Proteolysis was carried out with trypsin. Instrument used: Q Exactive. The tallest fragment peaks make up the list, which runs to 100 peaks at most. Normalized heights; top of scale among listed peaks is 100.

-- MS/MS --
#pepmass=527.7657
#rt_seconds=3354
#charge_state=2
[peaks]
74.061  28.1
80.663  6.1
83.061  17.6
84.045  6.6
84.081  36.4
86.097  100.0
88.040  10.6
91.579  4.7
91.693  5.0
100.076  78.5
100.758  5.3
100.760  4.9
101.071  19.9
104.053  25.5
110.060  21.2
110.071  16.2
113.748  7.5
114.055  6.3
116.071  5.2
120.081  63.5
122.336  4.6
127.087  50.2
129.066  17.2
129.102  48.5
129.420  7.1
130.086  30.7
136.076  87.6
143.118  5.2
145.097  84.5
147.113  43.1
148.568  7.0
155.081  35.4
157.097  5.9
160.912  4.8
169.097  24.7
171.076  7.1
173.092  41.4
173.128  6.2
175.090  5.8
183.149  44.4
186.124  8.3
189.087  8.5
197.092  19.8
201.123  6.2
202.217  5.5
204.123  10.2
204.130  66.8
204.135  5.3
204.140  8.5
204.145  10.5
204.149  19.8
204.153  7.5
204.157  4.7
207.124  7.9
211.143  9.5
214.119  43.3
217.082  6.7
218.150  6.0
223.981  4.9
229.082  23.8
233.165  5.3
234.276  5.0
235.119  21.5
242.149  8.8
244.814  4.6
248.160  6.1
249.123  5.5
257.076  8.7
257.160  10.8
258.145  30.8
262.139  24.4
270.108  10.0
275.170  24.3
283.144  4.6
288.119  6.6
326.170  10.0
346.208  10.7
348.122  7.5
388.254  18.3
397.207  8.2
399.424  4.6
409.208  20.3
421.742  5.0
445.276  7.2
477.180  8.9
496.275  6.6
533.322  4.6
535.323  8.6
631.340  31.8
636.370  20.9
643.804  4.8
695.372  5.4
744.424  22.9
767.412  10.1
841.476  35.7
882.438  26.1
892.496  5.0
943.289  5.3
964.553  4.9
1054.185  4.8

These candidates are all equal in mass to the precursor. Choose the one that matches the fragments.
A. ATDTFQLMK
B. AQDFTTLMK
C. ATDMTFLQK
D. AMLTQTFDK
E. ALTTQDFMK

Which one? C, ATDMTFLQK.

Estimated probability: 0.99
Ions assigned:
imm T	74.061
imm Q-17	84.045
imm K-17	84.081
imm L/I	86.097
imm D	88.040
imm Q	101.071
imm M	104.053
imm F	120.081
y1-18	129.102
y1-17	130.086
a2	145.097
y1	147.113
b2-18	155.081
b2	173.092
y2-18	257.160
y2-17	258.145
b3-18	270.108
y2	275.170
b3	288.119
internal-TDM	348.122
y3	388.254
y4	535.323
y5	636.370
y6	767.412
y7	882.438